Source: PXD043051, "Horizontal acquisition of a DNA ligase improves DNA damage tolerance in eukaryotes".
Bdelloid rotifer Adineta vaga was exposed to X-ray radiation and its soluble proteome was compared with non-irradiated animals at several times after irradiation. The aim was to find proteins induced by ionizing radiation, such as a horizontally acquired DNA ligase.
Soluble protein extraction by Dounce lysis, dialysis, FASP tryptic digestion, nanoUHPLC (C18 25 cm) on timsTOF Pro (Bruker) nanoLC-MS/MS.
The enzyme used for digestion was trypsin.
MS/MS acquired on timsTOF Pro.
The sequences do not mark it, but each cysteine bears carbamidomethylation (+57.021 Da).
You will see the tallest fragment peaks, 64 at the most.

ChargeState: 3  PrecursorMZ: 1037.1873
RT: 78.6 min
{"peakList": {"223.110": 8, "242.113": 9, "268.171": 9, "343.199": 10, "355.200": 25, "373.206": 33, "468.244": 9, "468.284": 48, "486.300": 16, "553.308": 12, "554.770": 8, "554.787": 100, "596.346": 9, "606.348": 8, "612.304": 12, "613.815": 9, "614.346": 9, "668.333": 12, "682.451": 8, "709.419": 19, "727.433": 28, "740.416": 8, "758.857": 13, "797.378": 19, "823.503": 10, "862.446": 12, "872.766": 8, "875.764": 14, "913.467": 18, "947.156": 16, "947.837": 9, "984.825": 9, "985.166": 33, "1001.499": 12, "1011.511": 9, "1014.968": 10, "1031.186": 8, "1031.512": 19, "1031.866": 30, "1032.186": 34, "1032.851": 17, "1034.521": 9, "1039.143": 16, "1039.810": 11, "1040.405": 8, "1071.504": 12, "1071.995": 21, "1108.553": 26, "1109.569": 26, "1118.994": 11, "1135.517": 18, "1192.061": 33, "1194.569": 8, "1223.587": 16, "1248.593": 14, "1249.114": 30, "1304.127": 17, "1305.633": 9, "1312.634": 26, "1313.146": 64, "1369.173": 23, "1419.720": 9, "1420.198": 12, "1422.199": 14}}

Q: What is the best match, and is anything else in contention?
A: {"SALTIQLIQNHFIDEYDPTIEDSYRK": "99%"}

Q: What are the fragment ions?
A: y4 at 553.308 | y5 at 668.333 | y6 at 797.378 | y8 at 1011.511 | y9 at 1108.553 | y9 2+ at 554.787 | y10 at 1223.587 | y10 2+ at 612.304 | y17 2+ at 1071.504 | y18 2+ at 1135.517 | y19 2+ at 1192.061 | y20 2+ at 1248.593 | y21 2+ at 1312.634 | y22 2+ at 1369.173 | y23 2+ at 1419.720 | b4 at 373.206 | b6 at 614.346 | b7 at 727.433 | b13 2+ at 740.416 | b15 2+ at 862.446 | b17 2+ at 1001.499 | y21-NH3 2+ at 1304.127 | b4-H2O at 355.200 | b5-H2O at 468.284 | b6-H2O at 596.346 | b7-H2O at 709.419 | b8-NH3 at 823.503 | precursor-H2O 3+ at 1031.186 | precursor-NH3 3+ at 1031.512 | int(TIQ) at 343.199 | y21 2+ 13C at 1313.146